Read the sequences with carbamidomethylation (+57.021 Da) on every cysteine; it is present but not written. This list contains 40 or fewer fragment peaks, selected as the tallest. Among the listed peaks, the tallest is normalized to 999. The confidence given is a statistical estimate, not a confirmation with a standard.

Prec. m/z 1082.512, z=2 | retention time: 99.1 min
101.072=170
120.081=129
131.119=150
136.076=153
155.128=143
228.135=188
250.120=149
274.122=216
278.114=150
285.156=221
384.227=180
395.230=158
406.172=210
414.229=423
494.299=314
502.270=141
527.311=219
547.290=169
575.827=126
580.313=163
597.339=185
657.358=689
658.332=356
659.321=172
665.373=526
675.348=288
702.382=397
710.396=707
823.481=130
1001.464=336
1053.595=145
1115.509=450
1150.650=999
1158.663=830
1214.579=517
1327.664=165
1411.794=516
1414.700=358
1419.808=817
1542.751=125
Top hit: LCGSGFQSIVNGCQEICVK[Label:13C(6)15N(2)] (prob. 99%)
Formula: C83[13C]6H146N24[15N]2O30S3
Monoisotopic mass: 2163.0002 Da
Share of listed intensity explained: 27%
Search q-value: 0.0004
From protein: 3-ketoacyl-CoA thiolase, mitochondrial (ACAA2, P42765)
Taxon: Homo sapiens
Observed mass: 2163.009 Da
Residues the ladder does not order: L1-C2, G3-F6, G12-E15, C17-V18
Fragment annotation: Q immonium at 101.072, F immonium at 120.081, y1 at 155.128, b2 at 274.122, int(IVNG) at 384.227, y3 at 414.229, y4 at 527.311, y8 at 1001.464, y9 at 1115.509, y10 at 1214.579, y11 at 1327.664, y12 at 1414.700, y13 at 1542.751

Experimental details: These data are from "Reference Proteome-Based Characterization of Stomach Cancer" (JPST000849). In terms of species, the sample is from Homo sapiens. Experimental condition: strain: SNU-5; material: cells; health: stomach cancer; fraction: fraction 7. The protein sample was treated with trypsin for digestion. These are HCD spectra acquired on Q Exactive.